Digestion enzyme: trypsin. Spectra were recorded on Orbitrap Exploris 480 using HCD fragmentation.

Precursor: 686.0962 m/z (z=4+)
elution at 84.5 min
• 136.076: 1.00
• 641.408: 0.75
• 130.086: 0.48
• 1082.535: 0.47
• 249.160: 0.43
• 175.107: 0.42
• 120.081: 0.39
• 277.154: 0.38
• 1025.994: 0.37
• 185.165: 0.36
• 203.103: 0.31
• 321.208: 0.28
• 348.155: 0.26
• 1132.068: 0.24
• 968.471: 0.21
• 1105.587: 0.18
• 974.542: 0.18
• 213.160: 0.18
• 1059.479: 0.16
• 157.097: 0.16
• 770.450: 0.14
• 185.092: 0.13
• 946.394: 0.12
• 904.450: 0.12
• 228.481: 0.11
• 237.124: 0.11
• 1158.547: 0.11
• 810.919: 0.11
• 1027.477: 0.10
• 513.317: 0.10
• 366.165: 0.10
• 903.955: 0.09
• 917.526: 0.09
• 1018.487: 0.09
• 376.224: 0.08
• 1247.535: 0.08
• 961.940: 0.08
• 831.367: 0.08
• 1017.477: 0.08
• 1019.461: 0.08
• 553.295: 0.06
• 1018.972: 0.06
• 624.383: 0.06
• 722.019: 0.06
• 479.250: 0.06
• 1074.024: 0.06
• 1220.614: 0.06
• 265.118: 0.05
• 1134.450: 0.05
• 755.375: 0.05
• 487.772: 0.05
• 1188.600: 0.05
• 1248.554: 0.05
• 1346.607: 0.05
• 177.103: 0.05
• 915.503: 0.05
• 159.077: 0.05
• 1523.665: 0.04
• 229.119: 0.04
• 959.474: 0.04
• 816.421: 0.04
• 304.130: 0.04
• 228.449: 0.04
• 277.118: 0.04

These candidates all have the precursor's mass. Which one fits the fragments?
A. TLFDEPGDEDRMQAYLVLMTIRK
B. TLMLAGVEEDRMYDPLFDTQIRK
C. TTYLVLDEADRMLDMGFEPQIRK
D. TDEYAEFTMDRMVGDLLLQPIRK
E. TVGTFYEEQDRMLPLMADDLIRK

C
b and y ions matched to peaks: 0 for A, 0 for B, 20 for C, 2 for D and 0 for E.

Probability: 0.99
Explained peaks: 641.408 = y5+, 321.208 = y5++, 770.450 = y6+, 917.526 = y7+, 974.542 = y8+, 487.772 = y8++, 1105.587 = y9+, 553.295 = y9++, 1220.614 = y10+, 810.919 = y13++, 903.955 = y15++, 968.471 = y16++, 1025.994 = y17++, 1082.535 = y18++, 722.019 = y18+++, 1132.068 = y19++, 1188.600 = y20++, 203.103 = b2+, 366.165 = b3+, 479.250 = b4+, 130.086 = y1-NH3+, 624.383 = y5-NH3+, 959.474 = y16-H2O++, 1017.477 = y17-NH3++, 1074.024 = y18-NH3++, 185.092 = b2-H2O+, 348.155 = b3-H2O+, 175.107 = a2+, 185.165 = internal-LV-CO, 213.160 = internal-LV, 229.119 = internal-LD, 237.124 = internal-TY-CO, 249.160 = internal-YL-CO, 265.118 = internal-TY, 277.118 = internal-FE, 277.154 = internal-YL, 376.224 = internal-YLV, 120.081 = immonium F, 136.076 = immonium Y, 904.450 = y15++ isotope